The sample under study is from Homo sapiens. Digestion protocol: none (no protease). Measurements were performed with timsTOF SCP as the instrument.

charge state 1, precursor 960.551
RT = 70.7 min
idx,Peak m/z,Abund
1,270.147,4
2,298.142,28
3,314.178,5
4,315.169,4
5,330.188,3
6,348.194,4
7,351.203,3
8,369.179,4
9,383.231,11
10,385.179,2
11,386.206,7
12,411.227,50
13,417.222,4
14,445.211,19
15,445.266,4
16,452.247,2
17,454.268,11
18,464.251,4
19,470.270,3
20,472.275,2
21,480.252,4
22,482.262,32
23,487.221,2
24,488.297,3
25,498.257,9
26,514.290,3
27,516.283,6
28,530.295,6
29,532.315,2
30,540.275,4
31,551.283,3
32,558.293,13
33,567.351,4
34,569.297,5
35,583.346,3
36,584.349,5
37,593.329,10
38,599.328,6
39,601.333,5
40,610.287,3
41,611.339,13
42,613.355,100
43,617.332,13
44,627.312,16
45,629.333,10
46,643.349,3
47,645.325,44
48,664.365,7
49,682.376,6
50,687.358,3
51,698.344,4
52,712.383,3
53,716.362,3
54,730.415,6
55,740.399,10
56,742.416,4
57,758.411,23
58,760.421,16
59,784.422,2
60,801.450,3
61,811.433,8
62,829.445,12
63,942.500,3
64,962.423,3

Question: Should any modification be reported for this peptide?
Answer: No reportable modification.

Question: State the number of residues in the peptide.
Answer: The peptide has 9 residues.

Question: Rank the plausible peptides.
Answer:
1. SLFPAELAL: confident, 99%

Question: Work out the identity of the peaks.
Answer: 445.266 is y4; 613.355 is y6; 760.421 is y7; 348.194 is b3; 516.283 is b5; 645.325 is b6; 758.411 is b7; 829.445 is b8; 742.416 is y7-H2O; 627.312 is b6-H2O; 740.399 is b7-H2O; 811.433 is b8-H2O; 617.332 is a6; 730.415 is a7; 801.450 is a8; 298.142 is internal-PAE; 411.227 is internal-PAEL; 445.211 is internal-FPAE; 482.262 is internal-PAELA